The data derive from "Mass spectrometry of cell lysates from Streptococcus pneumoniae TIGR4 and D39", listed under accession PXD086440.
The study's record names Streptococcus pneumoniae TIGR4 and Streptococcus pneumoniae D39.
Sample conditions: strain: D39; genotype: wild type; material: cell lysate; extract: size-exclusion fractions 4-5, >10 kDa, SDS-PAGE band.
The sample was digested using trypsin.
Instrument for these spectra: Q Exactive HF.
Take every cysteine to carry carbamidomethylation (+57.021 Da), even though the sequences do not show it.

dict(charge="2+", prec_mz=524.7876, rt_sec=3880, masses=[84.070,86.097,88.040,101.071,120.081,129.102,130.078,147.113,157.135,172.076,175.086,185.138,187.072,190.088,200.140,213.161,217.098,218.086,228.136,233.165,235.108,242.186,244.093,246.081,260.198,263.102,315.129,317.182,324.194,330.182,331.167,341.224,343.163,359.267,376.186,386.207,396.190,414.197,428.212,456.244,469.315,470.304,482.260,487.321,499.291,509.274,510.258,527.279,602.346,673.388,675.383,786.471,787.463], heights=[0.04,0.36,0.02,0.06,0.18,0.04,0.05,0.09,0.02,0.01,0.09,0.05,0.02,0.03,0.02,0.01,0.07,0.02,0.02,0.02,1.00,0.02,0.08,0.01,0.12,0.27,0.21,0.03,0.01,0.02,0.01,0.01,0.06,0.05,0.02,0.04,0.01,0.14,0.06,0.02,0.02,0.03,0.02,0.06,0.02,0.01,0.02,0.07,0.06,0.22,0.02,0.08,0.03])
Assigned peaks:
- y_1, 147.113
- y_2, 260.198
- y_3, 359.267
- y_4, 487.321
- y_5, 602.346
- y_6, 673.388
- y_7, 786.471
- b_2, 263.102
- b_3, 376.186
- y_1-18, 129.102
- y_2-18, 242.186
- y_4-18, 469.315
- a_1, 88.040
- a_2, 235.108
- internal-AD, 187.072
- internal-QV-28, 200.140
- internal-VL, 213.161
- internal-QV, 228.136
- internal-DQ, 244.093
- internal-ADQ, 315.129
- internal-DQV, 343.163
- internal-ADQV, 414.197
- internal-IADQ, 428.212
- internal-DQVL, 456.244
- immonium L/I, 86.097
- immonium Q, 101.071
- immonium F, 120.081
Peptide call: DFIADQVLK
Conf.: very high
Chemical formula: C48H77N11O15
Calculated mass: 1047.5601 Da
Precursor mass error: +0.6 ppm
Bonds covered: 7 of 8
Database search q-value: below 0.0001
Species: Streptococcus pneumoniae
Measured neutral mass: 1047.561 Da